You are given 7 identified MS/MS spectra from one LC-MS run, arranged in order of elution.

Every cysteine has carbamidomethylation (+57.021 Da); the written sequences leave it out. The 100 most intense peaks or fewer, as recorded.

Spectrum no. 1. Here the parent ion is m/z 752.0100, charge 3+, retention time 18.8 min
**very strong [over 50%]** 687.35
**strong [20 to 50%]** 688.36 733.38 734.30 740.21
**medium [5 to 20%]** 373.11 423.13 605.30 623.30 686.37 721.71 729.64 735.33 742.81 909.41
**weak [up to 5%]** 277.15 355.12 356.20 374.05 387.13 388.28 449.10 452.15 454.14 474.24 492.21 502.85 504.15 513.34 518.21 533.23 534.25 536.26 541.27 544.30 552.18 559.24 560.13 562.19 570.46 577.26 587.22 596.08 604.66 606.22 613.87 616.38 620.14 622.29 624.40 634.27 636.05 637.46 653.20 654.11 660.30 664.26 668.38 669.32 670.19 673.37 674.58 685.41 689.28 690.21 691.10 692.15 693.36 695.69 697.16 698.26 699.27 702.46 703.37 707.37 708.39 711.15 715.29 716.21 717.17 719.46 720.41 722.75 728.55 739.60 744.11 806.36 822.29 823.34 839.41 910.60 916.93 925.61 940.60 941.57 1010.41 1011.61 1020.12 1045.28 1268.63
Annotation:
  622.29 b13++
  634.27 y5+
  699.27 y13++
  822.29 y7+
  909.41 y8+
  910.60 y8+ M+1
  940.60 y18++
Likeliest peptide: QSSAPDKAAEGNSTSSTTEQEK picked at isotope +1
Estimated confidence: probable, 90%

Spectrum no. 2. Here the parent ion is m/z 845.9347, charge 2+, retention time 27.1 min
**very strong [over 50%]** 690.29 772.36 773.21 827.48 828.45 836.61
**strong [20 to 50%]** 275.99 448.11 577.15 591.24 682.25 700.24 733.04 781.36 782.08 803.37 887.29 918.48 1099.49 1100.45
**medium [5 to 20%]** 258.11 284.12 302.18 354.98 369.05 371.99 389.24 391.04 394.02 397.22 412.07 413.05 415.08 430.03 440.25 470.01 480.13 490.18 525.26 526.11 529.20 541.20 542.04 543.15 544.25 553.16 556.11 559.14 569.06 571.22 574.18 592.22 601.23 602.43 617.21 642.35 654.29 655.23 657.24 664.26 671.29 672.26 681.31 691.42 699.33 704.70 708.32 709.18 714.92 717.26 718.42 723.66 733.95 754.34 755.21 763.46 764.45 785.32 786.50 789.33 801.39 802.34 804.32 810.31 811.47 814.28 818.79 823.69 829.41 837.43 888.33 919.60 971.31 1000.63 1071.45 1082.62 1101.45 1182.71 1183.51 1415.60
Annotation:
  258.11 y2-NH3+
  389.24 y3+
  397.22 b4-NH3+
  490.18 y4+
  574.18 y5-NH3+
  591.24 y5+
  592.22 y5+ M+1
  657.24 b6+
  672.26 y6-H2O+
  690.29 y6+
  691.42 y6+ M+1
  708.32 b13++
  733.04 y13++
  754.34 b7-H2O+
  755.21 b7-NH3+
  772.36 b7+
  781.36 y14++
  785.32 y7-H2O+
  803.37 y7+
  804.32 y7+ M+1
  836.61 prec-H2O++
  887.29 b8+
  888.33 b8+ M+1
  918.48 y8+
  919.60 y8+ M+1
  1082.62 b10-NH3+
  1099.49 b10+
  1100.45 b10+ M+1
  1415.60 b13+
Likeliest peptide: KPGMSRDDLVTTNQK picked at isotope +1
Estimated confidence: secure, 99%

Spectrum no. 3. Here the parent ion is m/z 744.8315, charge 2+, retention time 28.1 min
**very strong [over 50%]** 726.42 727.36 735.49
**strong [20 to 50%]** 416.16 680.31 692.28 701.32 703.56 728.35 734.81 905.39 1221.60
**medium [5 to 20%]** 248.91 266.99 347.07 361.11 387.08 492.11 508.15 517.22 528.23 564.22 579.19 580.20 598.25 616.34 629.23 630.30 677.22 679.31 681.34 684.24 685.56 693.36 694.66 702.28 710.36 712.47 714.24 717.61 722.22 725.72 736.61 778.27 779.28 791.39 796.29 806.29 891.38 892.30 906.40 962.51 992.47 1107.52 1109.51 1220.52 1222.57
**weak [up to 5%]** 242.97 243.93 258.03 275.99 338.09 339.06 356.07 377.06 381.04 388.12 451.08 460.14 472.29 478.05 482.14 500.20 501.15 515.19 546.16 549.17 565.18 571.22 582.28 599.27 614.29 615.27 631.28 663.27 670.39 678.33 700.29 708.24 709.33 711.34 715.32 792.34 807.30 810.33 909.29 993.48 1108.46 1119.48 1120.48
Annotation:
  266.99 b2+
  361.11 y3+
  381.04 b3+
  478.05 b4-H2O+
  508.15 y4+
  579.19 y5+
  580.20 y5+ M+1
  692.28 y6+
  693.36 y6+ M+1
  735.49 prec-H2O++
  778.27 b7-H2O+
  791.39 y7+
  792.34 y7+ M+1
  796.29 b7+
  891.38 b8-H2O+
  905.39 y8+
  906.40 y8+ M+1
  909.29 b8+
  992.47 y9+
  993.48 y9+ M+1
  1107.52 y10+
  1108.46 y10+ M+1
  1109.51 b10-H2O+
  1221.60 y11+
  1222.57 y11+ M+1
Likeliest peptide: EHNDSNVLAM[+15.9949]GER picked at isotope +1
Estimated confidence: secure, 99%

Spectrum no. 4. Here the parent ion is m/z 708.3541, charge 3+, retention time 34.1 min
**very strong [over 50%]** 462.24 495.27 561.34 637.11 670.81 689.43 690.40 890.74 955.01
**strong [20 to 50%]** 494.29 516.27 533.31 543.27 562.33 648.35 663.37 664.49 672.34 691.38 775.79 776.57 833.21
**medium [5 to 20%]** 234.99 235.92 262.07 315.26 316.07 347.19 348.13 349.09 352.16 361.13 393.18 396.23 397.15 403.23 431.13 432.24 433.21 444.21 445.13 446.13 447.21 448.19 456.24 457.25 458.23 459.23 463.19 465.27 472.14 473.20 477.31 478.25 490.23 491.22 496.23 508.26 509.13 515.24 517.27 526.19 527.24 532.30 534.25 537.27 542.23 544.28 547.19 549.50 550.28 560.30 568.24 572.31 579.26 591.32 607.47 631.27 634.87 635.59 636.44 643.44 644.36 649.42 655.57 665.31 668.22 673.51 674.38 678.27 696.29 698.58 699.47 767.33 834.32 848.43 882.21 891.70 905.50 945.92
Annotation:
  262.07 y2+
  315.26 a3+
  361.13 y3+
  432.24 y4+
  462.24 b9-H2O++
  547.19 y5+
  572.31 b5+
  591.32 y10++
  634.87 y11++
  648.35 y6+
  649.42 y6+ M+1
  670.81 y12++ or y18+++
  775.79 y14++
  776.57 y7+
  833.21 y15++
  890.74 y16++
  905.50 y8+
Likeliest peptide: ITKDNPNASFEEKTDAVSR picked at isotope +1
Estimated confidence: probable, 95%

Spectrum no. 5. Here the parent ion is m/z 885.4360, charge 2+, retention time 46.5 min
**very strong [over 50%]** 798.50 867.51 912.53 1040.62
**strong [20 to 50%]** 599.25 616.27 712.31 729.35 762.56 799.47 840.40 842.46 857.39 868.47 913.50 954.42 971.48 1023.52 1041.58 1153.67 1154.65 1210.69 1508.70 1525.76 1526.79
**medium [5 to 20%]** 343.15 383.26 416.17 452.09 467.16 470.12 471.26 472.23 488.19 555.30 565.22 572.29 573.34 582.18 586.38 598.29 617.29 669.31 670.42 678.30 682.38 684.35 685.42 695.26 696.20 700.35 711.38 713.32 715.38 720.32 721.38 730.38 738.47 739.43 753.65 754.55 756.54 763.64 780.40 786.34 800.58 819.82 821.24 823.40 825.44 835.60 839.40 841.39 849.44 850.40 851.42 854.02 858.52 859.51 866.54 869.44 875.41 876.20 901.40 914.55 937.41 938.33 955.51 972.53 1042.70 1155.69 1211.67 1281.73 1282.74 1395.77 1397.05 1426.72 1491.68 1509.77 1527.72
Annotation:
  343.15 y3+
  470.12 b4-H2O+
  488.19 b4+
  572.29 y5+
  573.34 y5+ M+1
  598.29 b5-H2O+
  599.25 b5-NH3+
  616.27 b5+
  617.29 b5+ M+1
  684.35 y6-NH3+
  711.38 b6-H2O+
  712.31 b6-NH3+
  713.32 b6-NH3+ M+1
  729.35 b6+
  730.38 b6+ M+1
  762.56 y13++
  798.50 y7+
  799.47 y7+ M+1
  839.40 b7-H2O+
  840.40 b7-NH3+
  841.39 b7-NH3+ M+1
  857.39 b7+
  858.52 b7+ M+1
  876.20 prec-H2O++
  912.53 y8+
  913.50 y8+ M+1
  954.42 b8-NH3+
  955.51 b8-NH3+ M+1
  971.48 b8+
  972.53 b8+ M+1
  1023.52 y9-NH3+
  1040.62 y9+
  1041.58 y9+ M+1
  1153.67 y10+
  1154.65 y10+ M+1
  1281.73 y11+
  1282.74 y11+ M+1
  1395.77 y12+
  1426.72 b12+
  1508.70 b13-NH3+
  1509.77 b13-NH3+ M+1
  1525.76 b13+
  1526.79 b13+ M+1
Likeliest peptide: MNQNQIQNPETQVPK picked at isotope +1
Estimated confidence: secure, 98%

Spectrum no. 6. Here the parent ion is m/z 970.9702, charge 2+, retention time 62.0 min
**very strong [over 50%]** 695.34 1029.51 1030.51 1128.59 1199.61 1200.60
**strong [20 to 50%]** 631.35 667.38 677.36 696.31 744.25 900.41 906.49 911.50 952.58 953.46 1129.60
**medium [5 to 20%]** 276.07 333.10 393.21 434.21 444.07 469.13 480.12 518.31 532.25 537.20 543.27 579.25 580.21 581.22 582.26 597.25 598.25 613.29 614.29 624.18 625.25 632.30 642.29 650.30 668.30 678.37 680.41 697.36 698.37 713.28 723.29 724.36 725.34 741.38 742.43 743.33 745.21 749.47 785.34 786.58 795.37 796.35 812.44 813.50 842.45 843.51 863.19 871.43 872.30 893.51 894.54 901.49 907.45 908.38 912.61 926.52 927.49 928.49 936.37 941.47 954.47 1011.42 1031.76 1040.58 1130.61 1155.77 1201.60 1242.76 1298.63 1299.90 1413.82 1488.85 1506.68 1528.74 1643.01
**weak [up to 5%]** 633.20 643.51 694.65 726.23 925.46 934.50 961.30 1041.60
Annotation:
  333.10 y3+
  434.21 y4+
  579.25 y5-H2O+
  597.25 y5+
  598.25 y5+ M+1
  625.25 b6-NH3+
  642.29 b6+
  650.30 y12++
  680.41 y6-H2O+
  698.37 y6+
  723.29 b7-H2O+
  724.36 b7-NH3+
  741.38 b7+
  785.34 y7+
  795.37 b8-NH3+
  796.35 b8-NH3+ M+1
  812.44 b8+
  813.50 b8+ M+1
  871.43 y16++
  893.51 b9-H2O+
  894.54 b9-NH3+
  900.41 y8+
  901.49 y8+ M+1
  911.50 b9+
  912.61 b9+ M+1
  1011.42 y9-H2O+
  1029.51 y9+
  1030.51 y9+ M+1
  1040.58 b10+
  1041.60 b10+ M+1
  1128.59 y10+
  1129.60 y10+ M+1
  1199.61 y11+
  1200.60 y11+ M+1
  1298.63 y12+
  1488.85 b14-H2O+
  1506.68 b14+
  1528.74 y14+
Likeliest peptide: VVVNDDVAVEDSTYTTGR picked at isotope +1
Estimated confidence: secure, 99%

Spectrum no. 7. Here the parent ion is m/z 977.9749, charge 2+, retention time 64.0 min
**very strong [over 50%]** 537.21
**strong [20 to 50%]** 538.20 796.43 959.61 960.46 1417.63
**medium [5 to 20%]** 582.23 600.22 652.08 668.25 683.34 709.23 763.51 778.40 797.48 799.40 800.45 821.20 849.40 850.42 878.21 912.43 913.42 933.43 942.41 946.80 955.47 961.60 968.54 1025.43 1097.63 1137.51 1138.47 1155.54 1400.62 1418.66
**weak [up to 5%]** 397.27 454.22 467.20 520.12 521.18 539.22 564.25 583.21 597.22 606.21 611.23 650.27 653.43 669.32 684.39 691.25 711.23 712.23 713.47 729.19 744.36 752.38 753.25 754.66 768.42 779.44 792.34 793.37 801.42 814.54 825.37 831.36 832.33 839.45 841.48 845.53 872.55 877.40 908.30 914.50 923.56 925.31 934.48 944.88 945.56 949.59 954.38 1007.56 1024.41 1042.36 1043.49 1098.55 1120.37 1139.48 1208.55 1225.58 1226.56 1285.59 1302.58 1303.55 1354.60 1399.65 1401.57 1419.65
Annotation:
  537.21 y4+
  538.20 y4+ M+1
  582.23 b6-H2O+
  600.22 b6+
  711.23 b7-H2O+
  712.23 b7-NH3+
  763.51 y13++
  799.40 y6+
  800.45 y6+ M+1
  839.45 b8-H2O+
  912.43 y7+
  913.42 y7+ M+1
  954.38 b9-NH3+
  1024.41 b10-H2O+
  1025.43 b10-NH3+
  1042.36 b10+
  1043.49 b10+ M+1
  1137.51 b11-H2O+
  1138.47 b11-NH3+
  1139.48 b11-NH3+ M+1
  1155.54 b11+
  1208.55 y10-NH3+
  1225.58 y10+
  1226.56 y10+ M+1
  1285.59 b12-NH3+
  1302.58 b12+
  1303.55 b12+ M+1
  1354.60 y11+
  1399.65 b13-H2O+
  1400.62 b13-NH3+
  1401.57 b13-NH3+ M+1
  1417.63 b13+
  1418.66 b13+ M+1
Likeliest peptide: VTIDGNEQNAIFDPHQR picked at isotope +1
Estimated confidence: secure, 99%

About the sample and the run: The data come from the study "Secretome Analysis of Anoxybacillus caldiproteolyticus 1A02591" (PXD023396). The specimen is from Thermaerobacillus caldiproteolyticus. Secreted proteases of a thermophilic deep-sea hydrothermal vent bacterium were surveyed to understand its role in organic nitrogen degradation. The strain was grown in casein medium and the culture supernatant proteome was analysed in a single run. Culture supernatant after 12 h at 55°C in casein medium; proteins precipitated with TCA/acetone, denatured in guanidine-HCl, reduced, alkylated, trypsin digested, ZipTip C18 desalted; LC-MS/MS on LTQ Orbitrap Elite. Sample conditions: strain: 1A02591; material: culture supernatant (secretome); medium: casein medium (0.3% casein, 0.2% yeast extract, artificial seawater, pH 7.5); time: 12 h growth at 55°C; extract: TCA/acetone precipitated proteins, trypsin digest; genome: JAEILW000000000. For digestion, trypsin was used. Instrument and fragmentation method: LTQ Orbitrap Elite, CID. MS2 resolution: low (0.5 m/z tolerance).